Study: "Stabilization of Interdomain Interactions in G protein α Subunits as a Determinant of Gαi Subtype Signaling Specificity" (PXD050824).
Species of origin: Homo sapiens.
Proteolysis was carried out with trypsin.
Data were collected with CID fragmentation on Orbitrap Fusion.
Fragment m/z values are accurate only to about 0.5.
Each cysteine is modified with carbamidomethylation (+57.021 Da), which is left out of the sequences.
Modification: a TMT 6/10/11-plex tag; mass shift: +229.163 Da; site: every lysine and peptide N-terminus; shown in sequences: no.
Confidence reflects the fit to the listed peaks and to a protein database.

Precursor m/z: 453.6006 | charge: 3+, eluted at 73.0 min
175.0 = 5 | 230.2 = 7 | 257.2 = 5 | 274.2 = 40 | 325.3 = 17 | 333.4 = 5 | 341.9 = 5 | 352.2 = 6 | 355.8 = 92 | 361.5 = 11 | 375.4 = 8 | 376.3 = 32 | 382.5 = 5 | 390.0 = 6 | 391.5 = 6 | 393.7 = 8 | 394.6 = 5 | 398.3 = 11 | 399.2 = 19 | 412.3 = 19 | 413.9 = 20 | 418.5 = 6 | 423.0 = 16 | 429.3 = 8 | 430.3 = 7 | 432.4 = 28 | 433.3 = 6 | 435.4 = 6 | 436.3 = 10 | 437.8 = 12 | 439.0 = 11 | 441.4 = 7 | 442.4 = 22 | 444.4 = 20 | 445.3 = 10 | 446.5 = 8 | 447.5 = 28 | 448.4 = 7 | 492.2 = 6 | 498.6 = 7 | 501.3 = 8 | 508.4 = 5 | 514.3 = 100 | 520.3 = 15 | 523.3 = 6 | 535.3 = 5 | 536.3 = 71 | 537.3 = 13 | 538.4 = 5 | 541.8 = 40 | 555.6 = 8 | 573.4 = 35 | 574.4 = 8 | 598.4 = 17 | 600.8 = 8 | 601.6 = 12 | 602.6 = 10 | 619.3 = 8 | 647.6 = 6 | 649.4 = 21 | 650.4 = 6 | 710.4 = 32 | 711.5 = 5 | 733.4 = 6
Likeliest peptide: TLEHLCK (prob. 99%)
Modifications: only the fixed ones | Theoretical neutral mass: 1357.7794 Da | Precursor mass error: +0.5 ppm | Bond coverage: 5 of 6 | Source protein: Interleukin-7 receptor subunit alpha (IL7R, P16871) | Position in protein: 282-288 | Taxon: Homo sapiens | Precursor neutral mass: 1357.780 Da
Ion assignments:
m/z 325.3: y3++
m/z 355.8: b4++
m/z 376.3: y1
m/z 393.7: y4++
m/z 412.3: b5++
m/z 444.4: b2
m/z 536.3: y2
m/z 537.3: y2 isotope
m/z 573.4: b3
m/z 574.4: b3 isotope
m/z 649.4: y3
m/z 650.4: y3 isotope
m/z 710.4: b4
m/z 711.5: b4 isotope